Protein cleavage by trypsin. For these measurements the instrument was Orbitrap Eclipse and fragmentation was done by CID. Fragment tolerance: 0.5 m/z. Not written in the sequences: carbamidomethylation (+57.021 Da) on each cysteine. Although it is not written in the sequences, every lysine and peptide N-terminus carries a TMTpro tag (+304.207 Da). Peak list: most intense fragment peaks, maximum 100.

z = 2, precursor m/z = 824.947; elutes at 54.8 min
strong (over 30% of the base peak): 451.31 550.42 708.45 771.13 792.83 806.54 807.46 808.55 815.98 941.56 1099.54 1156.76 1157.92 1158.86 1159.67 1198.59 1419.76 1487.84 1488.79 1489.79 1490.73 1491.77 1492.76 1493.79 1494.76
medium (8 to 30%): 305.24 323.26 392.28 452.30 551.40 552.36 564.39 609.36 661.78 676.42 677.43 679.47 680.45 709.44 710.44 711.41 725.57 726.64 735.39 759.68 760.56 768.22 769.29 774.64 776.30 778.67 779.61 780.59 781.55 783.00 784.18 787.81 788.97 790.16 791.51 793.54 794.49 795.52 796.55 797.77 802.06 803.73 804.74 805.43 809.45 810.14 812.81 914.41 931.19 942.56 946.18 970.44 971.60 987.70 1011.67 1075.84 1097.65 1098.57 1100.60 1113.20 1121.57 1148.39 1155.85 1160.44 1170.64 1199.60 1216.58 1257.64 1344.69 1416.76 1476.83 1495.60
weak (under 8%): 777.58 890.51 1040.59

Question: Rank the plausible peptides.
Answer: SCGVDFEVK
Chance of being right: 0.99

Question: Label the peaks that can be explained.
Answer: y1 at 451.31; b8 at 1198.59; b7 at 1099.54; y2 at 550.42; b4 at 708.45; y5 at 941.56; parent-H2O++ at 815.98; b1 at 392.28; b6 at 970.44; y3 at 679.47; y8 at 1257.64; b4 M+1 at 709.44; b8 M+1 at 1199.60; y7 at 1097.65; y5 M+1 at 942.56; b3 at 609.36; b5-H2O at 805.43; b7 M+1 at 1100.60; y1 M+1 at 452.30; b2 at 552.36; y2 M+1 at 551.40; a8 at 1170.64; b6 M+1 at 971.60; y7 M+1 at 1098.57; y6 at 1040.59